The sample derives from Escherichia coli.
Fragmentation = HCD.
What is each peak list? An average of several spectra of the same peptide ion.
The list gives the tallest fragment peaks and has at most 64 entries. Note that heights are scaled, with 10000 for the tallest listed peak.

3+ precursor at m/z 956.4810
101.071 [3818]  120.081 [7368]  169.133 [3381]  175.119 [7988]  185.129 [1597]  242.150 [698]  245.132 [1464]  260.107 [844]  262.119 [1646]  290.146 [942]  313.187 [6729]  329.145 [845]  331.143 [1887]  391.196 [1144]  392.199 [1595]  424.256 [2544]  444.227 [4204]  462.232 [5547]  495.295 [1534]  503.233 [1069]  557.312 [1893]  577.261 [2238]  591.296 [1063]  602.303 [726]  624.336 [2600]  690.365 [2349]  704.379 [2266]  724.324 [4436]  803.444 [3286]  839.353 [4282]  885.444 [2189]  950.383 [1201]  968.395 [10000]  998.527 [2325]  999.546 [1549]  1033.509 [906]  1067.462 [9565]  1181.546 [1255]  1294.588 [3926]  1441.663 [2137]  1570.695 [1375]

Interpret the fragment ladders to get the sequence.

The uncharged mass of the precursor at m/z 956.4810 (3+) is 2866.421 Da.

y ladder, read from the C-terminal end, beginning with water plus a proton (19.018):
y1 175.119: +156.101 = R
y2 290.146: +115.027 = D
y3 391.196: +101.050 = T
y4 462.232: +71.036 = A
y5 577.261: +115.029 = D
y6 724.324: +147.063 = F
y7 839.353: +115.029 = D
y8 968.395: +129.042 = E
y9 1067.462: +99.067 = V
y11 1294.588: +227.126 = a gap that could be A + R, or L/I + N, or Q + V
y12 1441.663: +147.075 = F
y13 1570.695: +129.032 = E
What remains between the final y ion and the whole peptide (MH+)? 1296.73 = an unread stretch

b fragments, read from the N-terminus, starting with one proton (1.007):
b2 185.129: +184.122 = a gap that could be A + L/I
b3 313.187: +128.058 = Q
b4 444.227: +131.040 = M
b5 557.312: +113.085 = L/I
b6 704.379: +147.067 = F
b7 803.444: +99.065 = V

Given the precursor mass, the b ion at 803.444 and the y ion at 1570.695 break bonds that are 494.30 apart: an unread stretch

The steps fix [gap 184.122]QMLFV[gap 494.30]EF[gap 227.126]VEDFDATDR, where a mass stands for residues that they leave open. L stands for leucine or isoleucine, which have the same mass.

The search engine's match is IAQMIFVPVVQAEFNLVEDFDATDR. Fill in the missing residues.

184.122 Da is IA, whose residues add up to 184.121.
494.30 Da is PVVQA, whose residues add up to 494.285.
227.126 Da is NL, whose residues add up to 227.127.
The whole peptide comes to 2866.421 Da, against 2866.421 measured.

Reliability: high, 99%
Labelled peaks: 175.119 (y1), 290.146 (y2), 391.196 (y3), 462.232 (y4), 577.261 (y5), 724.324 (y6), 839.353 (y7), 968.395 (y8), 1067.462 (y9), 1294.588 (y11), 1441.663 (y12), 1570.695 (y13), 185.129 (b2), 313.187 (b3), 444.227 (b4), 557.312 (b5), 704.379 (b6), 803.444 (b7), 950.383 (y8-H2O), 245.132 (int(MI)), 260.107 (int(QM)), 262.119 (int(FN)), 329.145 (int(QAE)), 331.143 (int(AQM)), 392.199 (int(MIF)), 424.256 (int(PVVQ)), 495.295 (int(PVVQA)), 624.336 (int(PVVQAE)), 101.071 (immonium Q), 120.081 (immonium F)